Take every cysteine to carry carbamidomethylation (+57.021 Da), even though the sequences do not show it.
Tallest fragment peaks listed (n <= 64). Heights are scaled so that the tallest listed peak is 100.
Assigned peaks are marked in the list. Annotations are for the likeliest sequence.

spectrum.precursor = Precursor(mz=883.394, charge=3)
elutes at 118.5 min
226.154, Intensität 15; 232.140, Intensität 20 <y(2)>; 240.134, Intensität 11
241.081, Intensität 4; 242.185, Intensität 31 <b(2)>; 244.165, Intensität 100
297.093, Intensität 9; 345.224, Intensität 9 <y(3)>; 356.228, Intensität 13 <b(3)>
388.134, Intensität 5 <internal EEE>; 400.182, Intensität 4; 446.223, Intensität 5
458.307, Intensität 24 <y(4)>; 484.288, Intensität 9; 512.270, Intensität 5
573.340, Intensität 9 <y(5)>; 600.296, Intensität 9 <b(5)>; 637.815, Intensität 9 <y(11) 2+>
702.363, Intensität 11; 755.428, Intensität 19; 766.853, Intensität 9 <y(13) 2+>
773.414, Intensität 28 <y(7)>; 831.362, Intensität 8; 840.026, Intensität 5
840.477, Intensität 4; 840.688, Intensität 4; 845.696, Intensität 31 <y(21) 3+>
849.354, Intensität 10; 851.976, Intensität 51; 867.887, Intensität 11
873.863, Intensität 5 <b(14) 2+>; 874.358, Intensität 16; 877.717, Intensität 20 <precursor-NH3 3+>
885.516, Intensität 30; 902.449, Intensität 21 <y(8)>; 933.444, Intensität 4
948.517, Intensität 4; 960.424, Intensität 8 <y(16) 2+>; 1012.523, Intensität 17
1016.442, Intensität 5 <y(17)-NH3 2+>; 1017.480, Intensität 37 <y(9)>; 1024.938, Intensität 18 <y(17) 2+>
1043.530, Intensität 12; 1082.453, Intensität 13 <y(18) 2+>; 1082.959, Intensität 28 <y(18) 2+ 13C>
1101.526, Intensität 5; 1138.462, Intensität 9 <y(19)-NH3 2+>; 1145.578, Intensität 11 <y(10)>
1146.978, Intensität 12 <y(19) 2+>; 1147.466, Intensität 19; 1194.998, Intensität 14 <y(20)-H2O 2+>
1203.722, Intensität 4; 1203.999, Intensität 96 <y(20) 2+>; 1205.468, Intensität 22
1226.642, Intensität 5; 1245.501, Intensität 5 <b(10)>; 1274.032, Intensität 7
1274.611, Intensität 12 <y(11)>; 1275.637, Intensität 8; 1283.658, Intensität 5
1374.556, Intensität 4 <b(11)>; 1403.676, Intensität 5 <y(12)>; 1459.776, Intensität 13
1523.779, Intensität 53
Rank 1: LKNEDEEEEEEEKDEAEDLLGR
Estimated confidence: 99%
Other contenders: none
Monoisotopic mass: 2647.1621 Da | Backbone bonds with an ion: 17 of 21 | Protein match: FACT complex subunit SPT16 (SUPT16H, Q9Y5B9) | Order not shown by the fragments: A16-E17, G21-R22

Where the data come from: Species: Homo sapiens. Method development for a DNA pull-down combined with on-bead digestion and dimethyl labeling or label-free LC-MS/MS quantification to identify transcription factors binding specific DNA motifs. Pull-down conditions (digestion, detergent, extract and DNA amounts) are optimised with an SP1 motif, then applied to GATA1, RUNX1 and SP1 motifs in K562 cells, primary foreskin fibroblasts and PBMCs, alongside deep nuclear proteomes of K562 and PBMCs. Recorded for this sample: strain: K562; treatment: none (nuclear proteome); extract: nuclear extract, FASP digest; method: label-free, UPS2 spike-in. Tandem mass spectra were obtained by HCD.